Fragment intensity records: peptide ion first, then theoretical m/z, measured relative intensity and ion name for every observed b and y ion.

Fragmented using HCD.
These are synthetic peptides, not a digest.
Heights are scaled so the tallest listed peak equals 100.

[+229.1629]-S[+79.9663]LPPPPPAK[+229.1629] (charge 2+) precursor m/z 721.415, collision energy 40
321.21	27	y4^2
369.74	24	y5^2
376.28	20	y1
397.17	40	b1
418.27	21	y6^2
447.31	6	y2
466.79	14	y7^2
510.25	3	b2
544.37	41	y3
607.31	3	b3
641.42	96	y4
738.47	100	y5
835.52	44	y6
932.58	22	y7

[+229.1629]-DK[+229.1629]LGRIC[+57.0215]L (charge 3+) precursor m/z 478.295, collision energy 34
132.10	37	y1
292.13	100	y2
345.20	67	b1
351.73	57	b2^2
405.22	7	y3
408.27	87	b3^2
436.78	53	b4^2
514.83	13	b5^2
544.84	90	y7^2
561.32	3	y4
571.38	13	b6^2
618.34	17	y5
731.42	13	y6

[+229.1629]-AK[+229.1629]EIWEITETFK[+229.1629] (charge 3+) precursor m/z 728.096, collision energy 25
376.28	28	y1
394.26	15	b3^2
427.74	3	y5^2
450.80	29	b4^2
523.34	42	y2
543.84	23	b5^2
608.36	82	b6^2
624.39	55	y3
664.90	100	b7^2
715.43	69	b8^2
753.43	33	y4
779.95	76	b9^2
830.47	57	b10^2
854.48	59	y5
900.59	3	b4
904.01	14	b11^2
967.57	26	y6
1215.71	6	b6
1282.69	10	y8

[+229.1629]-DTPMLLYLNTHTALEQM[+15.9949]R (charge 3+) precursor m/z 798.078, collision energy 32
175.12	14	y1
501.25	14	y8^2
551.77	14	y9^2
665.33	14	y11^2
674.34	43	b4
763.38	29	y6
787.42	86	b5
815.43	29	b12^2
864.42	43	y7
900.51	100	b6
1001.48	14	y8
1063.57	43	b7
1176.65	14	b8
1216.57	14	y10

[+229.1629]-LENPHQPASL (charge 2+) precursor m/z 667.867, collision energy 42
110.07	12	immonium H
132.10	3	y1
219.13	12	y2
290.17	3	y3
343.25	11	b1
387.22	9	y4
410.73	13	b5^2
472.30	28	b2
474.76	15	b6^2
586.34	100	b3
683.39	12	b4
820.45	12	b5
948.51	2	b6

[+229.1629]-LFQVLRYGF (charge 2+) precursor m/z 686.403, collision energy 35
166.09	29	y1
223.11	27	y2
343.25	100	b1
386.17	15	y3
490.32	40	b2
493.82	34	b6^2
542.27	10	y4
618.38	77	b3
655.36	11	y5
717.45	69	b4
754.42	9	y6
830.53	24	b5
882.48	13	y7
1029.55	18	y8

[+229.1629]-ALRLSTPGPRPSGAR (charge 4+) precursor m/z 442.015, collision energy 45
175.12	67	y1
244.13	5	y5^2
246.16	4	y2
285.70	22	b3^2
301.21	61	b1
303.18	12	y3
322.19	1	y6^2
342.24	4	b4^2
370.71	6	y7^2
385.76	11	b5^2
390.21	34	y4
399.22	12	y8^2
414.29	38	b2
426.93	2	b10^3
436.28	21	b6^2
447.75	27	y9^2
459.28	1	b11^3
484.81	4	b7^2
487.26	100	y5
513.32	30	b8^2
541.79	9	y11^2
561.85	3	b9^2
598.33	6	y12^2
1025.63	2	b8

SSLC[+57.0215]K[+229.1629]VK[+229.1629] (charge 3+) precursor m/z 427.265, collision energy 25
175.07	10	b2
288.16	2	b3
376.28	31	y1
403.23	3	b5^2
416.80	48	y3^2
448.19	1	b4
475.34	27	y2
496.82	100	y4^2
553.36	41	y5^2
596.88	4	y6^2

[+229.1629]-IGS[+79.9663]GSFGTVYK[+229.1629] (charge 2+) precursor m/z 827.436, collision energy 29
343.25	100	b1
376.28	95	y1
400.28	43	b2
539.34	87	y2
567.27	7	b3
624.30	3	b4
638.41	25	y3
711.33	6	b5
739.46	18	y4
796.48	63	y5
858.40	6	b6
915.42	3	b7
943.55	25	y6
1030.58	10	y7
1087.60	55	y8
1254.60	3	y9
1278.60	6	b10
1311.62	4	y10